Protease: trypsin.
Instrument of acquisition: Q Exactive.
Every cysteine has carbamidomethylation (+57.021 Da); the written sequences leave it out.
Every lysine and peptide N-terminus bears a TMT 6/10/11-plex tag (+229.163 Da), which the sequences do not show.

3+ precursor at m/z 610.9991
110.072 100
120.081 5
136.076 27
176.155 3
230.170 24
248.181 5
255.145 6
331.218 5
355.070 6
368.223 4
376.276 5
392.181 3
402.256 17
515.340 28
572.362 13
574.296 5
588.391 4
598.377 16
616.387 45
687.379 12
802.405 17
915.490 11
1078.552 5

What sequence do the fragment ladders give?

Charge 3+ and m/z 610.9991 put the neutral mass of the precursor at 1829.975 Da.

Stepping through the y ions from the C-terminus, beginning from water plus a proton (19.018):
y 574.296: +555.278 = a stretch that the mass alone does not identify
y 687.379: +113.083 = L/I
y 802.405: +115.026 = D
y 915.490: +113.085 = L/I
y 1078.552: +163.062 = Y
Spacing between the final y ion and MH+: 752.43 = a stretch that the mass alone does not identify

b ions read from the N-terminal end; the starting point is a proton (1.007):
b1 331.218: +330.211 = T with the terminal +229.16
b2 402.256: +71.038 = A
b3 515.340: +113.084 = L/I
b4 616.387: +101.047 = T

From b 616.387, y 1078.552 and the neutral mass: 137.05 = H

These steps get as far as TALTHYLDL(555.278 Da), leaving the gaps open. Any L could be I.

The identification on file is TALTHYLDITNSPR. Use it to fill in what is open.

TNSPR accounts for the 555.278 gap (calc. 555.277).
Its calculated mass is 1829.984 Da, and the precursor gives 1829.975.

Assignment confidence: 0.99
Marked peaks: 110.072 imm. H; 136.076 imm. Y; 230.170 tag ion; 255.145 y2-NH3; 331.218 b1; 368.223 b5-H2O^2; 392.181 int(YLD); 402.256 b2; 515.340 b3; 574.296 y5; 588.391 a4; 598.377 b4-H2O; 616.387 b4; 687.379 y6; 802.405 y7; 915.490 y8; 1078.552 y9